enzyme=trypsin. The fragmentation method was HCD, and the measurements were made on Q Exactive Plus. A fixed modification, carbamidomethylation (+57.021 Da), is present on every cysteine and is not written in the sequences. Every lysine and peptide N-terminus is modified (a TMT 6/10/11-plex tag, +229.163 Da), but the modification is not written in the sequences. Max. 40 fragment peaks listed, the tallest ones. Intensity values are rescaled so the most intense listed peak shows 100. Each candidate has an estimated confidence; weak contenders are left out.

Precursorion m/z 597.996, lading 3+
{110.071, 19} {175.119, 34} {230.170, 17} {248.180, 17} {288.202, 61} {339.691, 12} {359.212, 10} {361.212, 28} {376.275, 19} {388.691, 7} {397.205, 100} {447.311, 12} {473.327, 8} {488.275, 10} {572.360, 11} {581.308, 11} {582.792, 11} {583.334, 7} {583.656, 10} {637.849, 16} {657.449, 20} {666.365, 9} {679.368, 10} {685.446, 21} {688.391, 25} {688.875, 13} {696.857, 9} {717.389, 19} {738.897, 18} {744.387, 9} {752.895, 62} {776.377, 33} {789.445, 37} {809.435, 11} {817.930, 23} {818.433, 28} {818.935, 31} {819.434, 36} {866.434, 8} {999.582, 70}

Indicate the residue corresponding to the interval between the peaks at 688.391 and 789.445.
The spacing comes out at 101.054. That corresponds to threonine (T), residue mass 101.048.

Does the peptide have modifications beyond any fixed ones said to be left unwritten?
No modification to report.

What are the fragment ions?
mz,ion
175.12,y(1)
230.17,tag ion
288.20,y(2)
339.69,b(3)++
359.21,b(1)
388.69,b(4)-NH3++
397.21,b(4)++
581.31,b(8)++
637.85,b(9)++
679.37,b(10)-H2O++
688.39,y(6)
717.39,y(12)++
744.39,b(11)-NH3++
752.90,b(11)++
776.38,b(4)-NH3
789.45,y(7)
809.44,b(12)++
999.58,y(9)

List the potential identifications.
EYRDPITGLTELR
Match probability: 0.99

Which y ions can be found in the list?
y1, y2, y6, y7, y9 and y12.